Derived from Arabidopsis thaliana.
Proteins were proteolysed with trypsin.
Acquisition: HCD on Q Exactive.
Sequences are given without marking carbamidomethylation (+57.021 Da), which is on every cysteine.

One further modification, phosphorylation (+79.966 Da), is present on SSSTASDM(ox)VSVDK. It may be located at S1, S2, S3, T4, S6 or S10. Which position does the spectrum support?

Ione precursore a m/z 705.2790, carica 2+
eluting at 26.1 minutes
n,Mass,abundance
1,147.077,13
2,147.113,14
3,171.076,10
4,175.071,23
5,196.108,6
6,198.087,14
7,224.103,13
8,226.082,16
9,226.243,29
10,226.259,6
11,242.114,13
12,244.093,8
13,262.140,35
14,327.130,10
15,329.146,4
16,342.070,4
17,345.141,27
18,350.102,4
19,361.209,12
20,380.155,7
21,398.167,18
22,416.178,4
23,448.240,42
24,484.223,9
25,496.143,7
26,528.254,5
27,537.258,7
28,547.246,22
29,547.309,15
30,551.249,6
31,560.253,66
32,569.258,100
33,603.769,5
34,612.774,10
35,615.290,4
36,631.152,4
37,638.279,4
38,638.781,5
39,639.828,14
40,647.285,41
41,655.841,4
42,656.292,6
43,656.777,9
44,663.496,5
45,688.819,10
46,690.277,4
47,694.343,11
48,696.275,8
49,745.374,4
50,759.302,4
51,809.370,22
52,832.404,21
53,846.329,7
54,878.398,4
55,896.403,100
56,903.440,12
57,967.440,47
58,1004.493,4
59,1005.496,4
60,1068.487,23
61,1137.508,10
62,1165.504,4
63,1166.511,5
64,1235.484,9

The fragment evidence, b2 at 175.071 and y11 at 1235.484, agrees with S3 but not with S2. The fragment evidence, b3 at 342.070 and y10 at 1068.487, agrees with S3 but not with T4. The ion evidence from b2 at 175.071 and y11 at 1235.484 matches a modified S3 and not a modification on S1. The site turns out to be S3: SSS(ph)TASDM(ox)VSVDK.

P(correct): 99%
Explained peaks:
ion	m/z
y11-H3PO4++	569.26
y8	896.40
y9	967.44
y4	448.24
y2	262.14
b4-H3PO4	345.14
b2	175.07
y10	1068.49
y7	809.37
y8-CH4SO	832.40
y5	547.31
y1	147.11
a2	147.08
y3	361.21
y9-CH4SO	903.44
y6	694.34
y12-H3PO4++	612.77
y11-H3PO4	1137.51
y11	1235.48
y9++	484.22
parent-H2O++	696.28
b3-H3PO4	244.09
b5-H2O	496.14
parent-H3PO4++	656.29
y10-CH4SO 13C	1005.50
b3	342.07
y7-CH4SO	745.37
y8-H2O	878.40
y10-CH4SO	1004.49
b5-H3PO4	416.18
SDM(ox) internal	350.10